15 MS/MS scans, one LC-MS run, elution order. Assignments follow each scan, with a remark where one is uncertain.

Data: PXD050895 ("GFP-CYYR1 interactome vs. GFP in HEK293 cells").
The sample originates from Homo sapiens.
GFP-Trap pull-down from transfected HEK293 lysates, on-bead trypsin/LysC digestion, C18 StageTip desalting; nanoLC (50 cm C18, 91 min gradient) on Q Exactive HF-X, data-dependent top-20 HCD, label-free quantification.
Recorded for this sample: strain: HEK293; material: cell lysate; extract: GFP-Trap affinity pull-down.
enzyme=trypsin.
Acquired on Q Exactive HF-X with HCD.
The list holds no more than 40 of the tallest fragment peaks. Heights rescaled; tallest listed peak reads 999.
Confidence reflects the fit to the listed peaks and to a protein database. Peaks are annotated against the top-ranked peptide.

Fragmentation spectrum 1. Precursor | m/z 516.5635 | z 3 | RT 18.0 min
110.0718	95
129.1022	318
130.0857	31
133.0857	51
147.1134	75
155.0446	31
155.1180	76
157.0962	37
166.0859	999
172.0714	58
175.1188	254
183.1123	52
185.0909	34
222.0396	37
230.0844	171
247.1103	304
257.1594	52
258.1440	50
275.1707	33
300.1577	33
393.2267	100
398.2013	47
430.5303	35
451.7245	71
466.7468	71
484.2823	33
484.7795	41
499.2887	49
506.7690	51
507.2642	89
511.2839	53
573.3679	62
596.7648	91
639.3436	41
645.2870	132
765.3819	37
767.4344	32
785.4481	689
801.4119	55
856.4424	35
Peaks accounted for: 129.1022 [y1-H2O], 645.2870 [y12^2], 596.7648 [y11^2], 147.1134 [y1], 172.0714 [b2], 258.1440 [y2-H2O], 430.5303 [y12^3], 155.0446 [b2-NH3], 130.0857 [y1-NH3]
Peptide: GNSPPSSGEACREEK [strong, 90%]
Modifications: none | Matched intensity: 18% | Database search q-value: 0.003

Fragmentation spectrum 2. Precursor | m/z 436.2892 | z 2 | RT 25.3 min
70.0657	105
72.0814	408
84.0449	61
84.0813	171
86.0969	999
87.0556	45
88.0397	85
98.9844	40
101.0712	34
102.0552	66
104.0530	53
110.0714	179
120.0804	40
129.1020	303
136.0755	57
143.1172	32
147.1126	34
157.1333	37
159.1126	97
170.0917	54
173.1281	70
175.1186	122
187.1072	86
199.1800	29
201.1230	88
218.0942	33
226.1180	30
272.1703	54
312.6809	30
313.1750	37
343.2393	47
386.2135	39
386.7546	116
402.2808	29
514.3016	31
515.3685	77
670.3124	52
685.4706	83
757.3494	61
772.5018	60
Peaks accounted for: 86.0969 [Imm-L/I], 72.0814 [Imm-V], 84.0813 [Imm-K-NH3], 175.1186 [y1], 386.7546 [y7^2], 159.1126 [a2], 187.1072 [b2], 685.4706 [y6], 515.3685 [y4], 772.5018 [y7], 343.2393 [y6^2], 226.1180 [b3-H2O], 402.2808 [y3]
Peptide: VSGILVKR [very strong, 99%]
Modifications: none | Matched intensity: 57% | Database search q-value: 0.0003

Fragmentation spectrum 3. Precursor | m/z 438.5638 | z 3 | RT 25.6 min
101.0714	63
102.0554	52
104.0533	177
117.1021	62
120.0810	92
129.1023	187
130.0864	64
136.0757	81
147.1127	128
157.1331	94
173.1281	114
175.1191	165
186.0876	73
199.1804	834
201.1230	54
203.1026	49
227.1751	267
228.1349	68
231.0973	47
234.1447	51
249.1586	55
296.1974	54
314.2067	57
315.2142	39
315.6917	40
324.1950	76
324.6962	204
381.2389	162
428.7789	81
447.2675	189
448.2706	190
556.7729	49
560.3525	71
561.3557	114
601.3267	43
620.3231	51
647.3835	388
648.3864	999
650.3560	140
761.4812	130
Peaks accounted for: 129.1023 [y1-H2O], 104.0533 [Imm-M], 147.1127 [y1], 157.1331 [a2], 136.0757 [Imm-Y], 130.0864 [y1-NH3], 101.0714 [Imm-Q], 234.1447 [y2], 556.7729 [y9-NH3^2]
Peptide: LAQTYM[Oxidation]DKLSK [weak, 60%]

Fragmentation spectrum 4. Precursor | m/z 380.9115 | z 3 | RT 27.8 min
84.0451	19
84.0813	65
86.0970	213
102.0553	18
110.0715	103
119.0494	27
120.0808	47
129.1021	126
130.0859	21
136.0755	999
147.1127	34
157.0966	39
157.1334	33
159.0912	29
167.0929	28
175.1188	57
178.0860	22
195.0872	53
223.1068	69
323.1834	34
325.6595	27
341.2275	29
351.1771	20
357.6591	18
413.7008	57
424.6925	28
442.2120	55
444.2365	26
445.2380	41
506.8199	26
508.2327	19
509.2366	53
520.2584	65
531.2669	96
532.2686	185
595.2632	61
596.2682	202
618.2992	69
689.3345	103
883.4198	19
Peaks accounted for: 86.0970 [Imm-L/I], 129.1021 [y1-H2O], 84.0813 [Imm-K-NH3], 157.0966 [y3-H2O^2], 147.1127 [y1], 341.2275 [b3], 130.0859 [y1-NH3]
Peptide: RALLSLRSPK [weak, 60%]

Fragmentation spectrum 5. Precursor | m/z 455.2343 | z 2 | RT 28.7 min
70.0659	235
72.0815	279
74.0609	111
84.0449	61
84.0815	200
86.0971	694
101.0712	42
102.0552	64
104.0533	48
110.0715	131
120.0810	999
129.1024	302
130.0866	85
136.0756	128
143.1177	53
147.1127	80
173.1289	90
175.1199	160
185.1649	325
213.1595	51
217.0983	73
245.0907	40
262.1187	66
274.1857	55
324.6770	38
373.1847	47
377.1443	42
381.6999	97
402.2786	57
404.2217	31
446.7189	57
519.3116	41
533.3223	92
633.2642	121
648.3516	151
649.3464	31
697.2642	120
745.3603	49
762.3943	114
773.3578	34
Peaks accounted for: 120.0810 [Imm-F], 86.0971 [Imm-L/I], 72.0815 [Imm-V], 175.1199 [y1], 648.3516 [y6], 762.3943 [y7], 381.6999 [y7^2], 262.1187 [b2], 446.7189 [prec-NH3^2], 745.3603 [y7-NH3], 373.1847 [y7-NH3^2], 245.0907 [b2-NH3], 324.6770 [y6^2]
Peptide: FNAVCLSR [moderate, 75%]

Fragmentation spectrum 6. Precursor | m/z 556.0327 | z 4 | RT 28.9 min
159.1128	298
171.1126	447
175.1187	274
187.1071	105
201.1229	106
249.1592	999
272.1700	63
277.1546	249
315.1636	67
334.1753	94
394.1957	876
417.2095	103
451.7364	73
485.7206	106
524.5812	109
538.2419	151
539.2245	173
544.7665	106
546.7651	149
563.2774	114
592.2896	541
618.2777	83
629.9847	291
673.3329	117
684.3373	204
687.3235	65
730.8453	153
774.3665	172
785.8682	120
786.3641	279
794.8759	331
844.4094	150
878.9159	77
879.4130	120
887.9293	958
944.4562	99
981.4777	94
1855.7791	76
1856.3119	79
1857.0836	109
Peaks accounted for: 249.1592 [int(YI-CO)], 887.9293 [y17^2], 592.2896 [y17^3], 171.1126 [b2], 794.8759 [y15^2], 159.1128 [int(SV-CO)], 629.9847 [y18^3], 786.3641 [y15-NH3^2], 277.1546 [int(YI)], 684.3373 [y19^3], 774.3665 [y8], 730.8453 [y14^2], 844.4094 [y16^2], 879.4130 [y17-NH3^2], 785.8682 [y15-H2O^2], 673.3329 [y13^2], 563.2774 [y16^3], 544.7665 [y11^2], 201.1229 [int(IS)], 187.1071 [int(SV)], 944.4562 [y18^2], 334.1753 [b3], 618.2777 [y6], 878.9159 [y17-H2O^2], 451.7364 [y9^2], 315.1636 [y3-H2O]
Peptide: AVYISVQDKEGEKGVNNGGEK [very strong, 99%]
Modifications: none | Matched intensity: 72% | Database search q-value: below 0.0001

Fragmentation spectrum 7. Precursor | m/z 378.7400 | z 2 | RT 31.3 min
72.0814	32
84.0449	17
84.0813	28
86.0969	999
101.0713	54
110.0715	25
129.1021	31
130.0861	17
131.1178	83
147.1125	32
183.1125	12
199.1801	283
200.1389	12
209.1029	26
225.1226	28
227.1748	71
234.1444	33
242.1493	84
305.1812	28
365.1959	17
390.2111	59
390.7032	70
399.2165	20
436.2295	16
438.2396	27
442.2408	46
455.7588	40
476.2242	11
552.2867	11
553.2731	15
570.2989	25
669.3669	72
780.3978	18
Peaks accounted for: 86.0969 [Imm-L/I], 242.1493 [int(QL)], 101.0713 [Imm-Q], 72.0814 [Imm-V], 84.0449 [Imm-Q-NH3]
Peptide: LAQLVGR [weak, 55%]

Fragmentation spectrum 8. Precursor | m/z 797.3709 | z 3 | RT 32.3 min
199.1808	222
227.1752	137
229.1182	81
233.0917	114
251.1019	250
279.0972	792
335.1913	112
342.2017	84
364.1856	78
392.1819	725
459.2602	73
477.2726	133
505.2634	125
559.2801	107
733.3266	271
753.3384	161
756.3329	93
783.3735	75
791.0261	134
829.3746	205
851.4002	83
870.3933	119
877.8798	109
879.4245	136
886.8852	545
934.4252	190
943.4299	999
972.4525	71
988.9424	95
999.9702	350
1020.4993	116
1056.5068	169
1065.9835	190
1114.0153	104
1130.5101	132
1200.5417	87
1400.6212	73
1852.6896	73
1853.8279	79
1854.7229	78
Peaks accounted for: 943.4299 [y17^2], 279.0972 [b2], 392.1819 [b3], 886.8852 [y16^2], 999.9702 [y18^2], 251.1019 [a2], 199.1808 [int(LI-CO)], 829.3746 [y15^2], 934.4252 [y17-H2O^2], 1056.5068 [y19^2], 227.1752 [int(LI)], 477.2726 [a4], 505.2634 [b4], 870.3933 [y8], 335.1913 [y3], 877.8798 [y16-H2O^2], 559.2801 [y5], 1114.0153 [y20^2], 756.3329 [y14-NH3^2], 1200.5417 [y11], 342.2017 [int(DLI)], 229.1182 [int(DL)], 364.1856 [a3], 783.3735 [y7], 1400.6212 [y13], 972.4525 [b8-H2O]
Peptide: YDLILDEQAEDSKSSHSHTSK [very strong, 99%]
Modifications: none | Matched intensity: 78% | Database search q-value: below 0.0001

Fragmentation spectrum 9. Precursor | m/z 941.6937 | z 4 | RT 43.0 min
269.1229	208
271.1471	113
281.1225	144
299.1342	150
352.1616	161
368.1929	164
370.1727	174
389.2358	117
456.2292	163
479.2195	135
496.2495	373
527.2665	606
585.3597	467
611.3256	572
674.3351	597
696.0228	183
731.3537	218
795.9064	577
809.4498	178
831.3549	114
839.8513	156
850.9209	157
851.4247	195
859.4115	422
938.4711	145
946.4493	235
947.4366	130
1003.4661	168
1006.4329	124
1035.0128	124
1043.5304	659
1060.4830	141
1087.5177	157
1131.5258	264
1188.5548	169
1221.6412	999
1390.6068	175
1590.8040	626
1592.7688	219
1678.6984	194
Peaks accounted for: 1221.6412 [y11], 1043.5304 [y20^2], 1590.8040 [y15], 527.2665 [b5], 674.3351 [b6], 795.9064 [y15^2], 611.3256 [y11^2], 585.3597 [y5], 859.4115 [b8], 496.2495 [int(PGNVQ)], 1131.5258 [b12], 946.4493 [b9], 731.3537 [b7], 269.1229 [int(PGN)], 851.4247 [y16-NH3^2], 1678.6984 [b18], 696.0228 [y20^3], 809.4498 [y7], 1390.6068 [b15], 370.1727 [int(PNSA)], 1188.5548 [b13], 1003.4661 [b10], 368.1929 [int(PGNV)], 456.2292 [b4], 850.9209 [y16-H2O^2], 839.8513 [b18^2], 299.1342 [int(NSP)], 281.1225 [int(NSP-H2O)], 1060.4830 [b11], 1035.0128 [y20-NH3^2], 389.2358 [y3], 831.3549 [b18-NH3^2], 271.1471 [b2]
Peptide: NRNAAFGQSGGAGSDSNSPGNVQPNSAPSVESHPVLEK [strong, 90%]
Modifications: none | Matched intensity: 90% | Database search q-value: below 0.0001

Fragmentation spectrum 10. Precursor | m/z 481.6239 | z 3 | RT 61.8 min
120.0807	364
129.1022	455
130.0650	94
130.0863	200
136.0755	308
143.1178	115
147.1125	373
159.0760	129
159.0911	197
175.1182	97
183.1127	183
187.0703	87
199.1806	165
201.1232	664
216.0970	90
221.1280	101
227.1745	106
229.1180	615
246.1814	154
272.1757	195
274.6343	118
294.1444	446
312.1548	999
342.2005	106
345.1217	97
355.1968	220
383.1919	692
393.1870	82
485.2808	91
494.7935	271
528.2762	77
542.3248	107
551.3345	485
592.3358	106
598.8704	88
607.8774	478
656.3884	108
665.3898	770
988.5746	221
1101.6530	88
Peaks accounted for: 665.3898 [y11^2], 201.1232 [a2], 229.1180 [b2], 551.3345 [y9^2], 607.8774 [y10^2], 129.1022 [y1-H2O], 147.1125 [y1], 494.7935 [y8^2], 988.5746 [y8], 130.0863 [y1-NH3], 199.1806 [int(IL-CO)], 246.1814 [y2], 656.3884 [y11-H2O^2], 542.3248 [y9-H2O^2], 342.2005 [b3], 227.1745 [int(IL)], 1101.6530 [y9], 598.8704 [y10-H2O^2]
Peptide: IDILTELRDKVK [very strong, 99%]
Modifications: none | Matched intensity: 53% | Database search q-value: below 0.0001

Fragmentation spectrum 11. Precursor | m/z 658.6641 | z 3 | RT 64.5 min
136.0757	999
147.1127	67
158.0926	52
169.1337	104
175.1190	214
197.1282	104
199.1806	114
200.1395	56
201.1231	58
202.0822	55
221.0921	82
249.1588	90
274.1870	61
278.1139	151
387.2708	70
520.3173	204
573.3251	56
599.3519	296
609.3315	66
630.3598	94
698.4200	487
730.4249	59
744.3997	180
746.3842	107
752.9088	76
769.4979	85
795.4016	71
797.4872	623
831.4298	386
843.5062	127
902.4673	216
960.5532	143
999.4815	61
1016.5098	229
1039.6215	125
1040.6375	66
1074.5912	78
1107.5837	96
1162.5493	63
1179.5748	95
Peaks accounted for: 136.0757 [Imm-Y], 746.3842 [y6], 1107.5837 [y9], 221.0921 [b2], 795.4016 [y14-NH3^2], 147.1127 [y1]
Peptide: YGFQASNVTFIHGYIEK [strong, 90%]
Modifications: none | Matched intensity: 22% | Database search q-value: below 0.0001
Likely interfering peptide: TRIIDVVYNASNNELVR [z=3] - 175.1190 [y1], 274.1870 [y2], 387.2708 [y3], 599.3519 [b5], 630.3598 [y5], 698.4200 [b6], 744.3997 [y6], 797.4872 [b7], 831.4298 [y7], 902.4673 [y8], 960.5532 [b8], 1016.5098 [y9], 1074.5912 [b9], 1179.5748 [y10]

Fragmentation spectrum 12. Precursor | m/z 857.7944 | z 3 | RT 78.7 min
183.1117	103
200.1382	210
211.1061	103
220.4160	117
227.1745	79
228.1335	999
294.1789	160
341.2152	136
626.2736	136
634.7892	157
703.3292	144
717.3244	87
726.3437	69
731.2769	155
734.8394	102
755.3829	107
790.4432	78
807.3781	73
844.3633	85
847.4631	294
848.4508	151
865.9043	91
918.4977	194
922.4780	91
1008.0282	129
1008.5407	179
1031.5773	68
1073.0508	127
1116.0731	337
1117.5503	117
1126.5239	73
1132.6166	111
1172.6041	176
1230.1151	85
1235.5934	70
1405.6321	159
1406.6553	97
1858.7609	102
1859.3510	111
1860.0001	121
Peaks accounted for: 228.1335 [b2], 1116.0731 [y21^2], 847.4631 [y8], 200.1382 [a2], 918.4977 [y9], 1172.6041 [y22^2], 294.1789 [y2], 341.2152 [b3], 1008.0282 [y19^2], 1132.6166 [y11], 211.1061 [b2-NH3], 227.1745 [int(II)], 790.4432 [y7], 1031.5773 [y10]
Peptide: INISEGNCPERIITLAGPTNAIFK [strong, 90%]
Modifications: none | Matched intensity: 51% | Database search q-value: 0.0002

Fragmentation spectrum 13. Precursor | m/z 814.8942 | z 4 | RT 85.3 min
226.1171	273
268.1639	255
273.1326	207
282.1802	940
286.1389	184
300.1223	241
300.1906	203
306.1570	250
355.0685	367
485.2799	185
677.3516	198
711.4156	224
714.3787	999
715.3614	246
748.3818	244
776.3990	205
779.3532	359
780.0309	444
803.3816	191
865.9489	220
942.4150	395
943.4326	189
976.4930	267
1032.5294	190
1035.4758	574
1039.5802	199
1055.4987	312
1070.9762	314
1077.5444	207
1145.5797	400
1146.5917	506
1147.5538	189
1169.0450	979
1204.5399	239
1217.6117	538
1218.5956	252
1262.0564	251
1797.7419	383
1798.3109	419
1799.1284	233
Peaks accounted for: 1169.0450 [y21^2], 282.1802 [b3-H2O], 1035.4758 [y18^2], 942.4150 [y8], 779.3532 [y7], 1070.9762 [y19^2], 1055.4987 [y9], 268.1639 [int(APV)], 1262.0564 [y23^2], 1204.5399 [y22^2], 300.1906 [b3], 803.3816 [y22^3], 943.4326 [y16^2], 286.1389 [int(VDA)]
Peptide: LSVFSTVDAPVAPSDKGMDHFLYGLSDEMK [strong, 90%]
Modifications: none | Matched intensity: 40% | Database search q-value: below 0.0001

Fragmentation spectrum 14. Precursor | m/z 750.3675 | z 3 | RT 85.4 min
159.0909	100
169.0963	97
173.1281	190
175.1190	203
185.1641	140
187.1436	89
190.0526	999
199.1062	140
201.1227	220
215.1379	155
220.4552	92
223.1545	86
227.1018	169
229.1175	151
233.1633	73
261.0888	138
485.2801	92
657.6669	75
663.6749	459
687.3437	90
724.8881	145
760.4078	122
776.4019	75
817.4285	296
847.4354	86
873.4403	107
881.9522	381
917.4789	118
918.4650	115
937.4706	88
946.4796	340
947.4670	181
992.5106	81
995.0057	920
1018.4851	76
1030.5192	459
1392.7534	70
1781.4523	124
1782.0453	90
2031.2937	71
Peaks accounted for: 190.0526 [b1], 995.0057 [y17^2], 1030.5192 [y18^2], 881.9522 [y15^2], 946.4796 [y16^2], 817.4285 [y14^2], 175.1190 [y1], 227.1018 [int(PE)], 724.8881 [y12^2], 199.1062 [int(PE-CO)], 261.0888 [b2], 760.4078 [y13^2], 917.4789 [y7-H2O], 918.4650 [y7-NH3], 873.4403 [y15-NH3^2], 169.0963 [int(AP)], 687.3437 [y18^3], 937.4706 [y16-H2O^2]
Peptide: [Acetyl]-M[Oxidation]APEENAGTELLLQSFERR [strong, 90%]
Modifications: acetylation on the N-terminus and oxidation on M1 | Matched intensity: 64% | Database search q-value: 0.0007

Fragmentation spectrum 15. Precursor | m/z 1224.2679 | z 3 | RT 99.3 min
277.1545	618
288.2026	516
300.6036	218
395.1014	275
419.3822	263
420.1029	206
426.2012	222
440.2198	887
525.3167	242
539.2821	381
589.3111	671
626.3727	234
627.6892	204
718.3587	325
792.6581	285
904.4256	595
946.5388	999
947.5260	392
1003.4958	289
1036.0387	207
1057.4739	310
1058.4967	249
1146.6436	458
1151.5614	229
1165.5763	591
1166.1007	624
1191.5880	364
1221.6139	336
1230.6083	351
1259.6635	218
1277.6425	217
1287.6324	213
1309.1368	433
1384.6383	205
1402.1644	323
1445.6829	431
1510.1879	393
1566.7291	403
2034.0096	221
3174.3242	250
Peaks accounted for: 946.5388 [y8], 440.2198 [b3], 277.1545 [b2], 1165.5763 [y20^2], 288.2026 [y2], 1146.6436 [y10], 1309.1368 [y23^2], 1445.6829 [y26^2], 1566.7291 [y28^2], 1510.1879 [y27^2], 539.2821 [b4], 1221.6139 [y21-NH3^2], 1402.1644 [y25^2], 426.2012 [int(YYV)]
Peptide: LYYVLESGEGTEPEDELEDDKISLPFVVTDLR [strong, 90%]
Modifications: none | Matched intensity: 47% | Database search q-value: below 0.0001
Likely interfering peptide: HAQGGTWYGVDINNEDIADNFEAFVWEPAM[Oxidation]VR [z=3] - 589.3111 [y5], 904.4256 [y7], 1003.4958 [y8], 1057.4739 [b10]